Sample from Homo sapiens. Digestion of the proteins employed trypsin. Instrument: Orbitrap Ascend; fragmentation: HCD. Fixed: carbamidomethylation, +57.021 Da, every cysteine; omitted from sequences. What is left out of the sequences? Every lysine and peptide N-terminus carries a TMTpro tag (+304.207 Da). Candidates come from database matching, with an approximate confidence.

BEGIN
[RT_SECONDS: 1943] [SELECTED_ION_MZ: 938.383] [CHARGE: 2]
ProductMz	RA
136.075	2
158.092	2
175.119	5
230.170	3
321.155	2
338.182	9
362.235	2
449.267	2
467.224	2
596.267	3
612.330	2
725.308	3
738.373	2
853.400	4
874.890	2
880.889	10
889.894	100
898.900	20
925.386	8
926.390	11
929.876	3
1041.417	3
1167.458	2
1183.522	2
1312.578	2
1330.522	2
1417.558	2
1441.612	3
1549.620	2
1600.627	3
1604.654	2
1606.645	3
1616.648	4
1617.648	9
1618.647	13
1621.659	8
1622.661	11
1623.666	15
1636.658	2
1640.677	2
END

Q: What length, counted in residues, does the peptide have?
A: It has 13 residues.

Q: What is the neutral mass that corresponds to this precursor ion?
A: The expression (m/z − 1.00728) × 2 evaluates to 1874.751 Da.

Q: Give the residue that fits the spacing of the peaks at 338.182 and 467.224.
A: The interval measures 129.042 and matches glutamate (E), residue mass 129.043.

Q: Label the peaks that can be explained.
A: imm(Y) 136.075; y1-NH3 158.092; y1 175.119; y2-NH3 321.155; y2 338.182; b1 362.235; b2 449.267; y3 467.224; y4 596.267; b3 612.330; y5 725.308; b5-H3PO4 738.373; b6-H3PO4 853.400; y7 925.386; parent-NH3^2 929.876

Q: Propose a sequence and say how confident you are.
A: GSYGS[+79.9663]DAEEEEYR
P(correct): 99%
Competing matches: n/a

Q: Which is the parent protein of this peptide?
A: Tight junction protein 2 (TJP2, Q9UDY2), residues 1155 to 1167.